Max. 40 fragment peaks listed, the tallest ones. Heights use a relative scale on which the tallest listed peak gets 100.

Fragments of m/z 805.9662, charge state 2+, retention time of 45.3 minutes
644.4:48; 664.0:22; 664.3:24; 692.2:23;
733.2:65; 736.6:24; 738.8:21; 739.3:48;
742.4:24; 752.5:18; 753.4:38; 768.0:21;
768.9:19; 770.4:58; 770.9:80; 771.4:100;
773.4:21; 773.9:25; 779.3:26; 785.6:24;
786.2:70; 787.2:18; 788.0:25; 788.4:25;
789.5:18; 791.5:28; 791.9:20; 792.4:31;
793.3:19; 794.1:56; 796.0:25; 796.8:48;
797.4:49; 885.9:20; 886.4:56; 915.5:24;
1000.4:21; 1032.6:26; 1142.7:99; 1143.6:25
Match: AAAAALGGLNGLEVAGKK
Conf.: 0.90
Modified residues: none
Molecular formula: C70H123N21O22
Monoisotopic mass: 1609.9152 Da
Error: +1.7 ppm
Backbone bonds with an ion: 4 of 17
Ion assignments:
mz,ion
664.0,y14^2
770.4,y17^2
792.4,b10-H2O
793.3,b10-H2O+i
796.8,prec-H2O^2
915.5,y9
1142.7,y12
1143.6,y12+i

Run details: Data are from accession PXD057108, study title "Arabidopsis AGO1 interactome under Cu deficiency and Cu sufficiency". Species: Arabidopsis thaliana. The protease used was trypsin. Fragment spectra were generated by CID and measured on Orbitrap Fusion. MS2 resolution: low (0.5 m/z tolerance).